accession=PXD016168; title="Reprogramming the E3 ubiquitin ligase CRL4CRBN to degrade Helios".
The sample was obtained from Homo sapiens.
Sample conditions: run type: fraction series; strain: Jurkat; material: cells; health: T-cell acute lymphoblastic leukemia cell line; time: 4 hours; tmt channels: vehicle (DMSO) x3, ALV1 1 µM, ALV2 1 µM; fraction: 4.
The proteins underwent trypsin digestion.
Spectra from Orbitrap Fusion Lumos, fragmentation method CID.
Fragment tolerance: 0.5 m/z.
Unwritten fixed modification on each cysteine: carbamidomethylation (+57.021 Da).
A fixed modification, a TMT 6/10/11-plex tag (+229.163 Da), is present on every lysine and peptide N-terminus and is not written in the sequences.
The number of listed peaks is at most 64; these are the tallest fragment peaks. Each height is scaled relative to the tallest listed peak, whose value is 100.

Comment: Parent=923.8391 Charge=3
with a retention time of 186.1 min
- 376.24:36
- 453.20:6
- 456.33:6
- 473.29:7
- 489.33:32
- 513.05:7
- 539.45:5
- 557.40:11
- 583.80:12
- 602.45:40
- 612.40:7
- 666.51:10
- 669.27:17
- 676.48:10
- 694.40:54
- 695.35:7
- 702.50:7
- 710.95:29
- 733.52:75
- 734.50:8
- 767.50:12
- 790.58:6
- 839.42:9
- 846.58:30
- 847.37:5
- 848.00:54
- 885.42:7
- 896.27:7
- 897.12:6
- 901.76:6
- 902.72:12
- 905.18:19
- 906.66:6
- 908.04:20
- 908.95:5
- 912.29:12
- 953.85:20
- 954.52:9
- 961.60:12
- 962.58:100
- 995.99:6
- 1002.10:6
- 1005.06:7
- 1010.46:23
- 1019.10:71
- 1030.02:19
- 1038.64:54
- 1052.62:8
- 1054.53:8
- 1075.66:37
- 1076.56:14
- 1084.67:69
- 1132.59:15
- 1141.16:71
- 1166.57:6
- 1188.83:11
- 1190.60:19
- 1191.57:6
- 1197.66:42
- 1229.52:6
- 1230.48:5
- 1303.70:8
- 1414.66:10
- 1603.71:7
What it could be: {"IITHPNFNGNT[Formyl]LDNDIMLIK": 0.90}
Error: +0.6 ppm
Matched intensity: 83%
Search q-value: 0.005
From protein: Trypsin (P00761)
Protein positions: 78-97
Measured neutral mass: 2768.495 Da
Residues whose order the peaks leave open: I1-I2, P5-N6
Peaks accounted for: 376.24 [y1]; 453.20 [b6²⁺]; 456.33 [b2]; 489.33 [y2]; 539.45 [b3-H2O]; 557.40 [b3]; 583.80 [b8²⁺]; 602.45 [y3]; 612.40 [b9²⁺]; 666.51 [a4]; 669.27 [b10²⁺]; 676.48 [b4-H2O]; 694.40 [b4]; 695.35 [b4 isotope]; 733.52 [y4]; 734.50 [y4 isotope]; 790.58 [b12²⁺]; 839.42 [b13-NH3²⁺ or b13-H2O²⁺]; 846.58 [y5]; 848.00 [b13²⁺]; 905.18 [b14²⁺]; 953.85 [b15-H2O²⁺ or b15-NH3²⁺]; 961.60 [y6]; 962.58 [b15²⁺]; 1010.46 [b16-NH3²⁺ or b16-H2O²⁺]; 1019.10 [b16²⁺]; 1030.02 [y16-NH3²⁺ or y16-H2O²⁺]; 1038.64 [y16²⁺]; 1052.62 [b7]; 1075.66 [y7]; 1076.56 [y7 isotope]; 1084.67 [b17²⁺]; 1141.16 [b18²⁺]; 1166.57 [b8]; 1188.83 [b19-H2O²⁺]; 1190.60 [y8]; 1191.57 [y8 isotope]; 1197.66 [b19²⁺]; 1303.70 [y9]; 1603.71 [y12]